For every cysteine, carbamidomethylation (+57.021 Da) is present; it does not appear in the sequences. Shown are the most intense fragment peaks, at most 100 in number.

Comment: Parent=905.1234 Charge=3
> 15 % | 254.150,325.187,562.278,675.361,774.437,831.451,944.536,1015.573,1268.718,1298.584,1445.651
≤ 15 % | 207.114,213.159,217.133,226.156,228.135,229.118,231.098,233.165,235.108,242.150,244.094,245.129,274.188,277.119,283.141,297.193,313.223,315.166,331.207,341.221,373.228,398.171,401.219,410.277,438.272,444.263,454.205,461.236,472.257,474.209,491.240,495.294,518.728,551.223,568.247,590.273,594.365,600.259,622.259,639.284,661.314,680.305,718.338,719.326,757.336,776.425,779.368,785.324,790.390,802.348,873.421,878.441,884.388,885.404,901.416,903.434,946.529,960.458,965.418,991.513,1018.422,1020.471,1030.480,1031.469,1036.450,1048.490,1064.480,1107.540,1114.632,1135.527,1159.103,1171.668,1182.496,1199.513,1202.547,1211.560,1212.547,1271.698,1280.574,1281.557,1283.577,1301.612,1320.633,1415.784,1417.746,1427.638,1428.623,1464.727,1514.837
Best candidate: SFYPGQGNNAYVFPGVALGVIACGVR
Reliability: confident
Also possible: none found
Modified residues: only the fixed ones
Elemental formula: C124H185N33O34S
Monoisotopic mass: 2712.3482 Da
Explained intensity: 75%
Backbone bonds with an ion: 19 of 25
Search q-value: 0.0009
Source protein: Malic enzyme (me3, A4QPA0)
Matched peaks: 207.11: a2 | 213.16: int. VI | 217.13: int. FP-CO | 228.14: int. GVA | 235.11: b2 | 242.15: int. ALG | 245.13: int. FP | 254.15: int. PGV | 274.19: y2 | 283.14: int. PGQ | 325.19: int. PGVA | 331.21: y3 | 341.22: int. GVAL | 398.17: b3 | 401.22: int. VFPG | 438.27: int. PGVAL | 454.21: int. PGQGN | 474.21: y4-NH3 | 491.24: y4 | 495.29: int. PGVALG | 562.28: y5 | 568.25: int. PGQGNN | 675.36: y6 | 680.31: b6 | 774.44: y7 | 831.45: y8 | 944.54: y9 | 965.42: b9 | 1015.57: y10 | 1036.45: b10 | 1114.63: y11 | 1171.67: y12 | 1182.50: b11-NH3 | 1199.51: b11 | 1268.72: y13 | 1280.57: b12-H2O | 1281.56: b12-NH3 | 1298.58: b12 | 1415.78: y14 | 1427.64: b13-H2O | 1428.62: b13-NH3 | 1445.65: b13

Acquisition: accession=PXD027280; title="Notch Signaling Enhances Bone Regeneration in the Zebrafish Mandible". Source organism: Danio rerio. Homogenized mandible tissue protein (200 µg) digested by FASP with LysC and trypsin, C18 desalted; nanoUPLC 180 min reversed-phase gradient on Q Exactive HF, positive ESI, Top15 data-dependent HCD. Conditions of this sample: material: regenerating mandible tissue. Proteins were cut into peptides with trypsin. Data were collected on Q Exactive HF. Peaks come from MaxQuant's processed lists, in which most multiply charged fragments are given as 1+.